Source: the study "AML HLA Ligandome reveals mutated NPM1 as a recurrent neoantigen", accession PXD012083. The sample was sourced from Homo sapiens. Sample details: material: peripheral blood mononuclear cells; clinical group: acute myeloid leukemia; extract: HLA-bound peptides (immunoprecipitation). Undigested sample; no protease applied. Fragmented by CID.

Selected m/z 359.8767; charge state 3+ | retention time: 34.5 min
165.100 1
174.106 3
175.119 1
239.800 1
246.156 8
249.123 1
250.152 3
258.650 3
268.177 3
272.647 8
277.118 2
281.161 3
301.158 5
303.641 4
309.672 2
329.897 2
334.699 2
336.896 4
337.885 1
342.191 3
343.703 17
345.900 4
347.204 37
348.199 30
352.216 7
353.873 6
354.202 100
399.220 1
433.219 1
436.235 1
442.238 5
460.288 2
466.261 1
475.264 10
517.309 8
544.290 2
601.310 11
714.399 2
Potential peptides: {"KRFEGLTAR": 0.99}
PTMs: none
Molecular formula: C47H80N16O13
Calculated monoisotopic mass: 1076.6091 Da
Precursor error: -0.7 ppm
From protein: Serine/threonine-protein kinase 38 (STK38, Q15208)
Position in protein: 446-454
Organism: Homo sapiens
Measured neutral mass: 1076.608 Da
Order not shown by the fragments: R2-E4
Interpreted peaks:
165.100  y3-H2O++
174.106  y3++
175.119  y1
246.156  y2
249.123  internal-FE-CO
250.152  y5-H2O++
268.177  b2-NH3
272.647  b4-NH3++
277.118  internal-FE
281.161  b4++
301.158  b5-NH3++
309.672  b5++
347.204  y3
353.873  precursor-H2O+++
354.202  precursor-NH3+++
433.219  internal-RFE
460.288  y4
466.261  y8-H2O++
475.264  y8++
517.309  y5
544.290  b4-NH3
601.310  b5-NH3
714.399  b6-NH3